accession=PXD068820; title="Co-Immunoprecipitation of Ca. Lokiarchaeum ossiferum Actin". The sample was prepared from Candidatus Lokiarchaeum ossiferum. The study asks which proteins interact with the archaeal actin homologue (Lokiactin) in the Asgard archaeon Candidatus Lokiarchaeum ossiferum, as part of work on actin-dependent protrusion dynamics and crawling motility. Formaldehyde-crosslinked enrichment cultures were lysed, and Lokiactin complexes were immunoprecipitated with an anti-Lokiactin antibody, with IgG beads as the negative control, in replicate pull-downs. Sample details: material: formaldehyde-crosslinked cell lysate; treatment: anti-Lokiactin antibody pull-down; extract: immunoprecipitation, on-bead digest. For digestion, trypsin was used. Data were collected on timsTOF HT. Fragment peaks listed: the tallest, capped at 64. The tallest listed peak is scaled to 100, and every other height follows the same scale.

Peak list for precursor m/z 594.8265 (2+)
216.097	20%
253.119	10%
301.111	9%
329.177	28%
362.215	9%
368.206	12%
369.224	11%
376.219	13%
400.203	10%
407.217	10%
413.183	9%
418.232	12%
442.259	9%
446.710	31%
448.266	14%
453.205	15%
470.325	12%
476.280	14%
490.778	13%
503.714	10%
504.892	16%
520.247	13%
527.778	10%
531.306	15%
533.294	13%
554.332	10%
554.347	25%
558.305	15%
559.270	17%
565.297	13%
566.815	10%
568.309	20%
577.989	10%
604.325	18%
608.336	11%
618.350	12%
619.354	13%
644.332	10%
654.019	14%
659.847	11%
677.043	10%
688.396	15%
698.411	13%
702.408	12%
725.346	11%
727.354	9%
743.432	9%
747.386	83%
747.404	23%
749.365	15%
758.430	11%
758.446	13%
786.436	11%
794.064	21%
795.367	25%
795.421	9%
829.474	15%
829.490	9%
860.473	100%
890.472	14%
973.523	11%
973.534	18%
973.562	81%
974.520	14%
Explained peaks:
618.350  y6
747.386  y7
860.473  y8
973.562  y9
216.097  b2
329.177  b3
442.259  b4
Plausible peptides:
  SQILEETAGLK 0.90
Mods: none
Monoisotopic mass: 1187.6398 Da
Intensity explained: 30%
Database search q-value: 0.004
Taxon: Candidatus Lokiarchaeum
Neutral mass: 1187.638 Da
Order taken from the database: S1-Q2, E6-K11